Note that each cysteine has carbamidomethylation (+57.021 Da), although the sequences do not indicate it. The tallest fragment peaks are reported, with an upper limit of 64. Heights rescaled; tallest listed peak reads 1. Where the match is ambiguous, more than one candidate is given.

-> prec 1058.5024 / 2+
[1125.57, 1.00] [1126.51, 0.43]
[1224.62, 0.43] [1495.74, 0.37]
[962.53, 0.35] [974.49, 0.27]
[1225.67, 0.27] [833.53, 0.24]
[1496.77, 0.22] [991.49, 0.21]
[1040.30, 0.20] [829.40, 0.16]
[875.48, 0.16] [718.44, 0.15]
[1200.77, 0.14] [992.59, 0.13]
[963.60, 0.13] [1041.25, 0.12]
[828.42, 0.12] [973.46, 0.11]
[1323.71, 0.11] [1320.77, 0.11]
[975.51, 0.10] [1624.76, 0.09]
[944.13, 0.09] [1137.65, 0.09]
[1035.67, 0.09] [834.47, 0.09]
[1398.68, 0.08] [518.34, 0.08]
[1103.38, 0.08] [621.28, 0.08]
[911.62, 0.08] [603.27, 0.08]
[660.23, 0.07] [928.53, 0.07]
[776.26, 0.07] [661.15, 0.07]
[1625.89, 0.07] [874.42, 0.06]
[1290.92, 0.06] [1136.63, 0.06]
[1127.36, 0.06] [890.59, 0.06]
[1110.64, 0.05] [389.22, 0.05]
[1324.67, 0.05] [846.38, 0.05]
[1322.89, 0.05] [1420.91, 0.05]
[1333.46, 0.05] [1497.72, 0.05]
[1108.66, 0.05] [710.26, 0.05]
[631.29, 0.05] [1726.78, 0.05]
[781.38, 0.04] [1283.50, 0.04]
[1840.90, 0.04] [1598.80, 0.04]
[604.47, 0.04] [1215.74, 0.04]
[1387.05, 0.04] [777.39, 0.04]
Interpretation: IYNTEGS[Formyl]VVYEDSLELEK 90%
Mods: formylation on S7
Formula: C93H142N20O36
Monoisotopic mass: 2114.9896 Da
Precursor mass error: +0.3 ppm
Explained intensity: 76%
Bond coverage: 12 of 17
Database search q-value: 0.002
Protein: Transcription regulatory protein SNF2 (SNF2, P22082)
Protein positions: 1629-1646
Taxon: Saccharomyces cerevisiae
Residues the ladder does not order: I1-T4, G6-S7, E17-K18
Marked peaks:
389.22  y3
518.34  y4
603.27  b5-H2O
604.47  b5-H2O iso1
621.28  b5
631.29  y5
660.23  b6-H2O
718.44  y6
776.26  b7-NH3
777.39  b7-NH3 iso1
833.53  y7
834.47  y7 iso1
874.42  b8-H2O
875.48  b8-NH3
911.62  y16-H2O 2+
962.53  y8
963.60  y8 iso1
973.46  b9-H2O
974.49  b9-NH3
975.51  b9-NH3 iso1
991.49  b9
992.59  b9 iso1
1108.66  y9-NH3
1125.57  y9
1126.51  y9 iso1
1136.63  b10-H2O
1137.65  b10-NH3
1224.62  y10
1225.67  y10 iso1
1283.50  b11
1323.71  y11
1324.67  y11 iso1
1398.68  b12
1495.74  y13
1496.77  y13 iso1
1598.80  b14
1624.76  y14
1625.89  y14 iso1
1840.90  b16

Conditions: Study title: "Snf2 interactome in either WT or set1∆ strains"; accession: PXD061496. This sample is of Saccharomyces cerevisiae origin. Sample details: material: Snf2-GFP affinity purification; extract: GFP nanobody pull-down, in-gel trypsin digest. The proteins had been digested by trypsin. The instrument was Orbitrap Fusion. Fragments were measured at unit resolution, so match them within 0.5 m/z.